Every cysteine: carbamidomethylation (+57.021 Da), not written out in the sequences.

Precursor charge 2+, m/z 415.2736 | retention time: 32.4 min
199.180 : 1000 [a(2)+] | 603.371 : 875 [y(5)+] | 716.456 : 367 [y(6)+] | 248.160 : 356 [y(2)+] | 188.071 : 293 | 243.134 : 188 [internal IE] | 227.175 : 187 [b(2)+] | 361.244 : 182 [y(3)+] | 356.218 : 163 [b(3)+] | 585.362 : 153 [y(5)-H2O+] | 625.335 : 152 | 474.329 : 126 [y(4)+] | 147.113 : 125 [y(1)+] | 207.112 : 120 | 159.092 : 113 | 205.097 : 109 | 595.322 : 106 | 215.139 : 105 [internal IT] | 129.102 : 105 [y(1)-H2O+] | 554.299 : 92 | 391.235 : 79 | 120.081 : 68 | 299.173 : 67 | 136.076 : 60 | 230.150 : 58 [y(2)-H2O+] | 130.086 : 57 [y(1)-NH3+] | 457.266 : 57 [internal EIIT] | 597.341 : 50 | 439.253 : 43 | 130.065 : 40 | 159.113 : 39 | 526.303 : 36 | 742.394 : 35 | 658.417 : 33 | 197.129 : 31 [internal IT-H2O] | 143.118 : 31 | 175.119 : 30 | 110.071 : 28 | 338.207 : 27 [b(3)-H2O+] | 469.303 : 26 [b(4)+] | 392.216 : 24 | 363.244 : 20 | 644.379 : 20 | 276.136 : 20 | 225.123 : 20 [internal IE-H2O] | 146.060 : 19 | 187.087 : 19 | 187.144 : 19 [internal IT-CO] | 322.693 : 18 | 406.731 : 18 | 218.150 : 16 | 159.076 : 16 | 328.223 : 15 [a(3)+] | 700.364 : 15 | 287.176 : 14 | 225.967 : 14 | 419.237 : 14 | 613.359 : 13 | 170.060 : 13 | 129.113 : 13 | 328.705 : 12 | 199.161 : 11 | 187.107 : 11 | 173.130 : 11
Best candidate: LIEIITK
Probability correct: 99%
Modifications: none; Formula: C39H72N8O11; Monoisotopic mass: 828.5321 Da; Intensity explained: 68%; Backbone bonds with an ion: 6 of 6; Neutral mass: 828.533 Da

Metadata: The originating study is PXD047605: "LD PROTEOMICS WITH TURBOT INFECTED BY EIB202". The sample was taken from Scophthalmus maximus. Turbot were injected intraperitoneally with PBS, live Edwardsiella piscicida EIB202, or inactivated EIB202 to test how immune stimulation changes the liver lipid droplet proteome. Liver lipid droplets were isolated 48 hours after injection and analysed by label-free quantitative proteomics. Experimental condition: material: liver lipid droplets; time: 48 hours post-injection; treatment: PBS injection (control). Proteins were digested with trypsin. Fragmentation by HCD; spectra measured on Q Exactive HF.